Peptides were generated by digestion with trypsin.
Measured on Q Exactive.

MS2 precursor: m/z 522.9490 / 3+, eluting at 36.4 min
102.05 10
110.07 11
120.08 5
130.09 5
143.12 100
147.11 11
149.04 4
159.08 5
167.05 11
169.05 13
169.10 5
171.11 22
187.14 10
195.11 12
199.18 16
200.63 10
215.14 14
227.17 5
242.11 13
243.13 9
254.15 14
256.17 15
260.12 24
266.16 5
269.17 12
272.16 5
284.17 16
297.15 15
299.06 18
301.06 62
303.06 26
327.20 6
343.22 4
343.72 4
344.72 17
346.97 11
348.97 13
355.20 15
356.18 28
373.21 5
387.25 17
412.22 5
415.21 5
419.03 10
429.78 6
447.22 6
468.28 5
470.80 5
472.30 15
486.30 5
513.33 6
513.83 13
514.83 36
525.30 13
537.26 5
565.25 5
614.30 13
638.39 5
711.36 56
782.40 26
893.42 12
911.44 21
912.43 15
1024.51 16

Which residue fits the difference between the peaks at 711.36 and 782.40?
Observed difference: 71.04. Matching residue: alanine (A). Residue mass: 71.04.

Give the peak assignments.
mz,ion
147.11,y1
284.17,y2
415.21,y3
614.30,y5
711.36,y6
356.18,y6++
782.40,y7
911.44,y8
1024.51,y9
171.11,b2
272.16,b3
130.09,y1-NH3
266.16,y2-H2O
893.42,y8-H2O
447.22,y8-H2O++
254.15,b3-H2O
412.22,b5-H2O
525.30,b6-H2O
638.39,b7-H2O
143.12,a2
159.08,TG internal
169.10,AP internal
187.14,LT-CO internal
199.18,LI-CO internal
215.14,LT internal
227.17,LI internal
242.11,TGT-H2O internal
243.13,IE internal
260.12,TGT internal
297.15,PAQ internal
373.21,LTGT internal
565.25,PAQMH internal
102.05,immonium E
110.07,immonium H

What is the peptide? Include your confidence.
GLTGTLIEAPAQMHK, very high, 99%